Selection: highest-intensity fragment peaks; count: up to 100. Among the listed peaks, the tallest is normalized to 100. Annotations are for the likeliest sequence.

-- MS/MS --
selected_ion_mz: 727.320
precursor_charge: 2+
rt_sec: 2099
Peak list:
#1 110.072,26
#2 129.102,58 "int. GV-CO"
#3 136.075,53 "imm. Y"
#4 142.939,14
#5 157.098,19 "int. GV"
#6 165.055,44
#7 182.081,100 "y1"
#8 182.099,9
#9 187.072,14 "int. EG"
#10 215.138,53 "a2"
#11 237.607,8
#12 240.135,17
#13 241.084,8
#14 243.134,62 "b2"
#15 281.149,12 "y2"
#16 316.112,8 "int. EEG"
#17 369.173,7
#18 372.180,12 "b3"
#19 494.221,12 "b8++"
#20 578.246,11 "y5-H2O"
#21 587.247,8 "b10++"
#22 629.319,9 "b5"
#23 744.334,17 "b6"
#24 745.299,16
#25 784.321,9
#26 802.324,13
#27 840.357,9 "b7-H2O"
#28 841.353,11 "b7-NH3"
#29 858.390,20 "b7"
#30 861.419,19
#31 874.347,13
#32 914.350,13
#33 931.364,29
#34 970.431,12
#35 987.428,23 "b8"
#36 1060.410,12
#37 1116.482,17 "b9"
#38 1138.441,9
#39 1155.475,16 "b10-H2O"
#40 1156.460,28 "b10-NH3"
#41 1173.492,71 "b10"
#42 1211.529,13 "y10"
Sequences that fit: {"LEEKEDNEEGVY": "99%"}
PTMs: none
Calculated mass: 1452.6256 Da
Share of listed intensity explained: 70%
Cleavages seen: 9 of 11
Protein: Filaggrin (FLG, P20930)
Neutral mass: 1452.625 Da
Peptide ends: one end was not made by the enzyme
Residues whose order the peaks leave open: L1-E2, K4-E5

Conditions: Material from Homo sapiens was analysed. Kidney biopsies from children and adults with idiopathic nephrotic syndrome, classified as minimal change disease or focal segmental glomerulosclerosis across three age groups, were laser-microdissected into glomeruli and tubulointerstitium and analysed by label-free proteomics. The aim was to find proteomic patterns related to histological pattern and age. Sample conditions: material: laser-microdissected kidney biopsy tissue (FFPE); clinical group: idiopathic nephrotic syndrome. Proteins were proteolysed with trypsin. The spectra come from Orbitrap Exploris 480, and fragmentation was by HCD.